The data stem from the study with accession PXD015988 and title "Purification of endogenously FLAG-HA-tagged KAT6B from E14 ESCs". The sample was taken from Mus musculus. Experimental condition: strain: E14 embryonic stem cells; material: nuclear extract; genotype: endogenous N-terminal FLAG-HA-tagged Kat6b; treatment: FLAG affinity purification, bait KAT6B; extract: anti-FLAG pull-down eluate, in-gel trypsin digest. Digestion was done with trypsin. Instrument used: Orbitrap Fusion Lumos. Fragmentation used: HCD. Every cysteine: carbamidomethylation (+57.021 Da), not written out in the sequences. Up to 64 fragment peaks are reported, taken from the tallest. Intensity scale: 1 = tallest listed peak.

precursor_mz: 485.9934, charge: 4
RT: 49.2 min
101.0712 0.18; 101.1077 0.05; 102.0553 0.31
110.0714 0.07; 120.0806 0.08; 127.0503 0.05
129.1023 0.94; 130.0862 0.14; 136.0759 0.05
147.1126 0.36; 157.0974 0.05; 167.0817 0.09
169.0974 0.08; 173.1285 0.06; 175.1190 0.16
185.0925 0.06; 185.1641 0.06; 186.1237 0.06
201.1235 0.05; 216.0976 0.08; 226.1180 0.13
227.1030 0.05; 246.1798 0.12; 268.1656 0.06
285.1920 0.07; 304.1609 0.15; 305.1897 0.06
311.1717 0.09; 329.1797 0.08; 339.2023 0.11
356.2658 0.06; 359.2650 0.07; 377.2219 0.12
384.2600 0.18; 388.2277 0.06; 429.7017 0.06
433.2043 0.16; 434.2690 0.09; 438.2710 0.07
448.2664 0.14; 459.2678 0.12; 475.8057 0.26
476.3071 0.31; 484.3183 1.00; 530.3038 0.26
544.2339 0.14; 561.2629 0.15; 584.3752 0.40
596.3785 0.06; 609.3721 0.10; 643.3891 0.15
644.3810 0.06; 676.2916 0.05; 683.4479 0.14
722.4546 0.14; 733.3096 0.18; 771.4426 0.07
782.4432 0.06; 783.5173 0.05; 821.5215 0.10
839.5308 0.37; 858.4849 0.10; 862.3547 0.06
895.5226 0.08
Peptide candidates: {"KKPEIEGLPSEGDQEER": "99%"}
Mods: none; Formula: C81H133N23O32; Calculated monoisotopic mass: 1939.9487 Da; Intensity explained: 31%; Backbone bonds with an ion: 11 of 16; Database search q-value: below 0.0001; Protein: Nuclear valosin-containing protein-like (Nvl, Q9DBY8); Location: 498-514
Fragment ions:
y1 175.1190
y2 304.1609
y3 433.2043
y4 561.2629
y5 676.2916
y6 733.3096
y7 862.3547
b2^2+ 129.1023
b5 596.3785
b7 782.4432
b8 895.5226
b8^2+ 448.2664
y4-NH3 544.2339
a1 101.1077
int GLP 268.1656
imm Q 101.0712
imm E 102.0553